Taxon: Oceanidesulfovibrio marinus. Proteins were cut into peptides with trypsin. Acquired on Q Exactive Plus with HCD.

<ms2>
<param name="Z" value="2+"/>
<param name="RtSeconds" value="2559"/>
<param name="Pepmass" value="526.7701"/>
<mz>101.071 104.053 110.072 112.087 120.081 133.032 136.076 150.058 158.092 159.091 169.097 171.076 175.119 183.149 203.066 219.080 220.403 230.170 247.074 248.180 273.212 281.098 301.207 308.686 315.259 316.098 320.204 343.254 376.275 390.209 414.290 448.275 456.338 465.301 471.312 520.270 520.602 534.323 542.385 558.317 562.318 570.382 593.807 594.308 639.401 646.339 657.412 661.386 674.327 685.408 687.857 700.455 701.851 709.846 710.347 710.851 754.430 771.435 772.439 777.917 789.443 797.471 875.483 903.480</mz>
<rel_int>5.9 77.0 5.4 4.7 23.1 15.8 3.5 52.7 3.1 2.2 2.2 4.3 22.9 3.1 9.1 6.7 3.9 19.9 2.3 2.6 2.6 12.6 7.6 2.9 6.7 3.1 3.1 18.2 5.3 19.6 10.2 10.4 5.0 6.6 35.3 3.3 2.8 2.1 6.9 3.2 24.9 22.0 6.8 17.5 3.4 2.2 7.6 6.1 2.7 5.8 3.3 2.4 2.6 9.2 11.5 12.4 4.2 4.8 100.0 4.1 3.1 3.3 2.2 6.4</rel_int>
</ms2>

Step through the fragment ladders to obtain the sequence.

Precursor m/z = 526.7701, charge = 2+, neutral mass = 1051.526 Da.

b ladder from the N-terminus, baseline proton = 1.007:
b1 343.254: +342.247 = L/I with the terminal +229.16
b2 414.290: +71.036 = A
b3 471.312: +57.022 = G
b4 570.382: +99.070 = V
b5 657.412: +87.030 = S
b6 772.439: +115.027 = D
b7 903.480: +131.041 = M
Subtracting water and the last b ion from MH+: 131.04 = M

It matches [+229.1629]-IAGVSDMM, which is 1051.524 Da by calculation. Caveat: nothing in these steps tells L from I.

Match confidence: 99%
Ion assignments: y(1) +M = 150.058, y(2) +M = 281.098, b(1) +[+229.1629]-I = 343.254, b(2) +A = 414.290, b(3) +G = 471.312, b(4) +V = 570.382, b(5) +S = 657.412, b(6) +D = 772.439, b(7) +M = 903.480, b(5)-H2O = 639.401, b(6)-H2O = 754.430, a(1) = 315.259, a(4) = 542.385, a(7) = 875.483, int(SD) = 203.066, int(DM-CO) = 219.080, int(DM) = 247.074, immonium M = 104.053, cleaved tag = 230.170